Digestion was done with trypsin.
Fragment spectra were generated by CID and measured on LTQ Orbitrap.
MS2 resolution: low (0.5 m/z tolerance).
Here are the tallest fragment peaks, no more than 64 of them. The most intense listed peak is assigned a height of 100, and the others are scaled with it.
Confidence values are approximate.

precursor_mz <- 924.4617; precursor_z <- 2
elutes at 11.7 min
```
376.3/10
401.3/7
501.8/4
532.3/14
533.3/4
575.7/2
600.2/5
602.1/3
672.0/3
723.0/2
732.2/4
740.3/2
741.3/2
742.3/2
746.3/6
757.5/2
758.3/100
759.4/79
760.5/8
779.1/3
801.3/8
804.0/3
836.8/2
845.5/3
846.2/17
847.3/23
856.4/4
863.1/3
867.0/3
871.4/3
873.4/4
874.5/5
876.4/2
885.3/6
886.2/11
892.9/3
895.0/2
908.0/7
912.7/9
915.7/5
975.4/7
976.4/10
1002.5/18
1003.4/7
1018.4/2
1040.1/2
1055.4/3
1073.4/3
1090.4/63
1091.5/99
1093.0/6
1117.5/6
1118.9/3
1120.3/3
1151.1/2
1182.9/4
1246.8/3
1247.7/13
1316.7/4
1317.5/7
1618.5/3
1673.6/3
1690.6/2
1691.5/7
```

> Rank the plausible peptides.
[TMT6plex]-GWEEDEDPERK[TMT6plex], probability 99%

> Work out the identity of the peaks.
376.3: y1
501.8: y6 2+
532.3: y2
533.3: y2 M+1
602.1: b3
740.3: y4-H2O
758.3: y4
846.2: b5
856.4: y5-NH3
873.4: y5
975.4: b6
1002.5: y6
1003.4: y6 M+1
1090.4: b7
1117.5: y7

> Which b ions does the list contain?
b3, b5, b6 and b7.

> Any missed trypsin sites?
1; cleavage was missed after R10.